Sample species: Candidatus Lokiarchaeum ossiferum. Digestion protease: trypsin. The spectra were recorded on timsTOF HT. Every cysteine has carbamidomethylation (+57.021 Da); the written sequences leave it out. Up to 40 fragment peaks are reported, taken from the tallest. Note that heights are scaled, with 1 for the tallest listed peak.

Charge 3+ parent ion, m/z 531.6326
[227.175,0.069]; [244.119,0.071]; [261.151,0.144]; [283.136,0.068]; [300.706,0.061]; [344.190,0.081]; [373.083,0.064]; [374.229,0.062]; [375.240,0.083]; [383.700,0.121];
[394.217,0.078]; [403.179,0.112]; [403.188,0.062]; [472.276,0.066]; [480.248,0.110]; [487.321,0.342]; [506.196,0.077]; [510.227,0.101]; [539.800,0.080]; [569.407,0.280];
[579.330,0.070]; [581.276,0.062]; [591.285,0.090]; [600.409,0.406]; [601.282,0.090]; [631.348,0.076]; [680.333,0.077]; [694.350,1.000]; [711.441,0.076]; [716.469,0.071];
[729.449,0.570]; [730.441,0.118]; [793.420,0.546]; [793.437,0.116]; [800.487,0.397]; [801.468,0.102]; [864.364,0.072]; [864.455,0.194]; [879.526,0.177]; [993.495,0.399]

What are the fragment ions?
694.350 [b7] | 729.449 [y6] | 793.420 [b8] | 600.409 [y5] | 993.495 [b10] | 800.487 [y7] | 487.321 [y4] | 864.455 [b9] | 261.151 [y2] | 480.248 [b5] | 711.441 [y6-H2O] | 579.330 [b6] | 227.175 [IL internal] | 300.706 [y5^2]

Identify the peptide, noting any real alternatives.
#1 AISHAVDVAEILINK - 99%

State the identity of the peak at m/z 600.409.
m/z 600.409 is identified as y5, representing the last 5 residues (ILINK), charge 1+.